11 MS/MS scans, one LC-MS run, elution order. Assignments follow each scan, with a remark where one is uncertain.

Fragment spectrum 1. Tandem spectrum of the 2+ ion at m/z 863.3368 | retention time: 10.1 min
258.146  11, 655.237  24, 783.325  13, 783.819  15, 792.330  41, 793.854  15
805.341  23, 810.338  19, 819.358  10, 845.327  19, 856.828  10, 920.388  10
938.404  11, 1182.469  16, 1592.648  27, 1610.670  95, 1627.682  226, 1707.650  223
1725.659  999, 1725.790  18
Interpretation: ELNSNHDGADETS[+79.9663]EK (uncertain); ELNSNHDGADET[+79.9663]SEK (outside chance)
Interpreted peaks for the first candidate:
258.15  y2-H2O
655.24  y5-H2O
792.33  b7-H2O
810.34  b7
920.39  b9-H2O
938.40  b9
1182.47  b11
1725.66  precursor

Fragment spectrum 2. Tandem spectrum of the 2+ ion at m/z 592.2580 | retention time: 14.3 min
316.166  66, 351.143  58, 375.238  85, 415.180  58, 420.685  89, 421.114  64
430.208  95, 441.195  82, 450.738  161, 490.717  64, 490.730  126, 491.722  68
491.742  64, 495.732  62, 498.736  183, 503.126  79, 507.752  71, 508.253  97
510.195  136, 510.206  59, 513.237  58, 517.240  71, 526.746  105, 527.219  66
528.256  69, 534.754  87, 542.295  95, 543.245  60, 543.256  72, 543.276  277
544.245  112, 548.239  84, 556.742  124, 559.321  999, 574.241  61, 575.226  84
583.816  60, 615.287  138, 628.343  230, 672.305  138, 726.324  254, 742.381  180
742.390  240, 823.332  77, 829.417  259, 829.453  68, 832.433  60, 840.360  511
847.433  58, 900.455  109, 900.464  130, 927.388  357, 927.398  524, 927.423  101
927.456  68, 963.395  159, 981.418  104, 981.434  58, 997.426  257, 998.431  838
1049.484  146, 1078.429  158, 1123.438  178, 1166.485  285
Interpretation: ANASNS[+79.9663]PSSLR (secure)
Intensity explained: 47%; Organism: Homo sapiens
Interpreted peaks:
375.24  y3
420.69  y7++
490.72  y9-H2O++
507.75  y10-H3PO4++
527.22  b6-H3PO4
542.30  y5-NH3
543.28  precursor-H3PO4++
556.74  y10++
559.32  y5
628.34  y6-H3PO4
726.32  y6
742.38  y7-H3PO4
823.33  y7-NH3
829.42  y8-H3PO4
840.36  y7
900.46  y9-H3PO4
927.39  y8
998.43  y9

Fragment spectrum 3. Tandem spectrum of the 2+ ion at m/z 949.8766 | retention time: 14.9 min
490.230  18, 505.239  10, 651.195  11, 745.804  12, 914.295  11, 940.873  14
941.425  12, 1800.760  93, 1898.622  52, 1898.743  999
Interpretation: [-17.0265]-QKIDDRDS[+79.9663]DEEGASDR (uncertain); [-17.0265]-QKIDDRDSDEEGAS[+79.9663]DR (outside chance)
Interpreted peaks for the first candidate:
505.24  y5
940.87  precursor-H2O++
1898.74  precursor

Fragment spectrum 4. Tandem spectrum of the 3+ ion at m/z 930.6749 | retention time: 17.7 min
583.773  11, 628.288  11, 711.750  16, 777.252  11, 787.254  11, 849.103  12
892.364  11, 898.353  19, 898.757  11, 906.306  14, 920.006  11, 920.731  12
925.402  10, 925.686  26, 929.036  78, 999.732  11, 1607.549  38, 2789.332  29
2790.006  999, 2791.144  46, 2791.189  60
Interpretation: RYESY[+79.9663]GMHSDDDANSDASSAC[+57.0215]SER (outside chance); RY[+79.9663]ESYGMHSDDDANSDASSAC[+57.0215]SER (outside chance); RYESYGMHS[+79.9663]DDDANSDASSAC[+57.0215]SER (outside chance); RYES[+79.9663]YGMHSDDDANSDASSAC[+57.0215]SER (outside chance)
Interpreted peaks for the first candidate:
1607.55  b13
2790.01  precursor

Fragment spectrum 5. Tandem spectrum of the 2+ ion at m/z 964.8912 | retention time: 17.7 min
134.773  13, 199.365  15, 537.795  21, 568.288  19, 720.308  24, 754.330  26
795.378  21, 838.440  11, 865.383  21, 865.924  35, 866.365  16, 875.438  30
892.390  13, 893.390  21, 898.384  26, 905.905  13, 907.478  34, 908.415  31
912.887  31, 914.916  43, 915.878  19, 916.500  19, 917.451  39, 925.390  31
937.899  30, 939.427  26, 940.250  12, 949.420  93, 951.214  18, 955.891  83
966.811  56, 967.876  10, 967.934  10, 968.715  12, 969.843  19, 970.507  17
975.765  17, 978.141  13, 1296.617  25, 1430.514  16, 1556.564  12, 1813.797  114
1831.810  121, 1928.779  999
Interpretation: QEAGIS[+79.9663]EGQGTAGEEEEK (probable)
Intensity explained: 56%; Organism: Homo sapiens
Interpreted peaks:
720.31  y6
754.33  b8-H3PO4
892.39  y8
939.43  b10-H3PO4
949.42  y9
955.89  precursor-H2O++
1430.51  y13
1928.78  precursor

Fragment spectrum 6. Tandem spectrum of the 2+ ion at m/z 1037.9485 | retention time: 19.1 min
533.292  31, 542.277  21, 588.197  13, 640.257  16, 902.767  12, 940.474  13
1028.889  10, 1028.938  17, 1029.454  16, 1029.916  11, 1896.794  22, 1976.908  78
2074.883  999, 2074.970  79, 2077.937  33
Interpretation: IAC[+57.0215]KS[+79.9663]PPPESVDT[+79.9663]PTSTK (outside chance); IAC[+57.0215]KS[+79.9663]PPPES[+79.9663]VDTPTSTK (outside chance)
Interpreted peaks for the first candidate:
533.29  y5
542.28  b5-H3PO4
640.26  b5
1028.94  precursor-H2O++
2074.88  precursor

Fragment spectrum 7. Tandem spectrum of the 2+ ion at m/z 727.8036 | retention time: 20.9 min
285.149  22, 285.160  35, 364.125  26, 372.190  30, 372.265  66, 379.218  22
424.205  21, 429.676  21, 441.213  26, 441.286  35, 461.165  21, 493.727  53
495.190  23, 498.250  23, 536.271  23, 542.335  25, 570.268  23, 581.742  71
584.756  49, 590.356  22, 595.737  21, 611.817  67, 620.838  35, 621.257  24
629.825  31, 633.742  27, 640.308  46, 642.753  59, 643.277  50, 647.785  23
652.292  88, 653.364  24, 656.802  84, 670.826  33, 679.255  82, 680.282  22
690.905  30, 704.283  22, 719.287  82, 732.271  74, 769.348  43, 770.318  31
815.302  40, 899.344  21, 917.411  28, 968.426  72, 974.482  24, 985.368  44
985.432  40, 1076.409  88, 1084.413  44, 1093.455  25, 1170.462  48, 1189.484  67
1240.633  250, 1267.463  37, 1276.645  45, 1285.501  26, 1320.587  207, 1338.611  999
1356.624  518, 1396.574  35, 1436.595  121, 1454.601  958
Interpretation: GLNSS[+79.9663]FETS[+79.9663]PKK (favoured); GLNS[+79.9663]SFETS[+79.9663]PKK (outside chance)
Organism: Homo sapiens
Interpreted peaks for the first candidate:
285.16  b3
372.19  b4
372.27  y3
441.21  b5-H3PO4
441.29  y4-H3PO4
542.34  y5-H3PO4
633.74  y10-H2O++
640.31  y5
642.75  y10++
719.29  precursor-NH3++
769.35  y6
815.30  b7
985.37  b9-H3PO4
985.43  y8-H3PO4
1170.46  y9
1267.46  y10-NH3
1454.60  precursor

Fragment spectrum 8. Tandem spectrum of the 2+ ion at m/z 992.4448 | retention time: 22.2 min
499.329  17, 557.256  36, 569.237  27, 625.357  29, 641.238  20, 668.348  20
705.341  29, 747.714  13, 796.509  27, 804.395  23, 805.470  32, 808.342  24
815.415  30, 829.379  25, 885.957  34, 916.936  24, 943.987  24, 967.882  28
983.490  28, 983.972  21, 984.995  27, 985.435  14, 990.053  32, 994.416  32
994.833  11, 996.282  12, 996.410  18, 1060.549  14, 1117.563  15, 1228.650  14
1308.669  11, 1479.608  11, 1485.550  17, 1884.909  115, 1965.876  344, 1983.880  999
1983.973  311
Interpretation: ETNTET[+79.9663]PAPS[+79.9663]PTVVRPK (favoured); ET[+79.9663]NTETPAPS[+79.9663]PTVVRPK (outside chance); ETNT[+79.9663]ETPAPS[+79.9663]PTVVRPK (outside chance)
Organism: Homo sapiens
Interpreted peaks for the first candidate:
499.33  y4
705.34  y12++
796.51  y7
1060.55  y9
1228.65  y11
1485.55  b13
1983.88  precursor

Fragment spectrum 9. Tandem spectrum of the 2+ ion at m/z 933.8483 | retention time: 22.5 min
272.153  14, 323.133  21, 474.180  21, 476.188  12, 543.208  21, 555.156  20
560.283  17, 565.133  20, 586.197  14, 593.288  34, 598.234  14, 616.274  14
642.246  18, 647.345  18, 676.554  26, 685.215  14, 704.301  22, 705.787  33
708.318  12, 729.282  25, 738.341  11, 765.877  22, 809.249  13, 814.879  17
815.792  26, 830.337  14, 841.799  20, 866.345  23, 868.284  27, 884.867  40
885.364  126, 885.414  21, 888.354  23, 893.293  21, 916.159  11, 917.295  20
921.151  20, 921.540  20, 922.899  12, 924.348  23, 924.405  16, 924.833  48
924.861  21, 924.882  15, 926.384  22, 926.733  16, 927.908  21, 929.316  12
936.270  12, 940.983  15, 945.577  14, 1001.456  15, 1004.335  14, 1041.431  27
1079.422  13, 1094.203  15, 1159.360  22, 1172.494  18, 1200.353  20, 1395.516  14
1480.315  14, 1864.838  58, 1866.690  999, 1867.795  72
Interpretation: SPSSDS[+79.9663]WTC[+57.0215]ADTSTER (favoured); SPSSDSWT[+79.9663]C[+57.0215]ADTSTER (outside chance)
Organism: Homo sapiens
Interpreted peaks for the first candidate:
474.18  b5
543.21  b6-H3PO4
593.29  y5
705.79  y12-H3PO4++
708.32  y6
729.28  b7-H3PO4
809.25  b7-H2O
830.34  b8-H3PO4
841.80  y14++
884.87  precursor-H3PO4++
924.83  precursor-H2O++
1159.36  b10

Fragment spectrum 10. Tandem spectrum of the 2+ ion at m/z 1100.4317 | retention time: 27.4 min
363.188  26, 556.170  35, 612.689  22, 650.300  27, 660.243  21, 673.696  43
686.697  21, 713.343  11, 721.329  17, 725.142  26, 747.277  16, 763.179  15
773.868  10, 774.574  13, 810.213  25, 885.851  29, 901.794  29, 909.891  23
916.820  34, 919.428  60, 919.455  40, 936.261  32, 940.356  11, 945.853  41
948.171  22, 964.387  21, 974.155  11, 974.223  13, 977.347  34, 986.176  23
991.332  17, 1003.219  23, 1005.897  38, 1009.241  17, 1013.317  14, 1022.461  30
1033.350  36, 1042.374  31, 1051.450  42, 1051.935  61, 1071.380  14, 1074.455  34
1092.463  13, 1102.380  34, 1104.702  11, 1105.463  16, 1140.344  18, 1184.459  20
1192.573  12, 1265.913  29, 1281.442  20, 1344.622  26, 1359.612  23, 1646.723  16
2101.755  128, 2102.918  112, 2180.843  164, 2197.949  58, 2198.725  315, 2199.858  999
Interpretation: TASDTDSSY[+79.9663]C[+57.0215]IPTAGM[+15.9949]SPSR (outside chance); TAS[+79.9663]DTDSSYC[+57.0215]IPTAGM[+15.9949]SPSR (outside chance); TASDT[+79.9663]DSSYC[+57.0215]IPTAGM[+15.9949]SPSR (outside chance); T[+79.9663]ASDTDSSYC[+57.0215]IPTAGM[+15.9949]SPSR (outside chance)
Interpreted peaks for the first candidate:
650.30  y6
660.24  b7-H2O
721.33  y7
747.28  b8-H2O
919.43  y9
1051.45  precursor-H3PO4++
1281.44  b11
2199.86  precursor

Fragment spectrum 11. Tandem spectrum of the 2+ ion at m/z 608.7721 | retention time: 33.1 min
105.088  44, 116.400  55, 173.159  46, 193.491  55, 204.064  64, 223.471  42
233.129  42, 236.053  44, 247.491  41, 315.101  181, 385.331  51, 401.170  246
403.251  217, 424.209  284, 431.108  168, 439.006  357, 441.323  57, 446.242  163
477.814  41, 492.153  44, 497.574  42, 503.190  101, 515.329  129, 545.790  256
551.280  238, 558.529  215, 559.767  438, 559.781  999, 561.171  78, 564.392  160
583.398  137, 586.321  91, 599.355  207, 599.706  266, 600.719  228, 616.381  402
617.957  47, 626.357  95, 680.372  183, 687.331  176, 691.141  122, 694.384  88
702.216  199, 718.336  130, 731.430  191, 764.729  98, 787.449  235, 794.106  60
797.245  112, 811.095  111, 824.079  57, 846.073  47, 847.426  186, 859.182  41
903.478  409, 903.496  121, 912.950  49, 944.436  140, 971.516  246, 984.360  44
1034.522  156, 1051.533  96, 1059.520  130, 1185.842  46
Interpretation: S[+79.9663]FDGNTLLNR (probable)
Intensity explained: 25%; Organism: Homo sapiens
Interpreted peaks:
503.19  b5-H3PO4
515.33  y4
559.78  precursor-H3PO4++
599.36  y5-NH3
616.38  y5
702.22  b6
787.45  y7
944.44  b9-H3PO4

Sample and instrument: Taxonomy: Homo sapiens. Sample conditions: strain: HEK293T; material: cell lysate; extract: TiO2 phosphopeptide enrichment. The proteins had been digested by trypsin.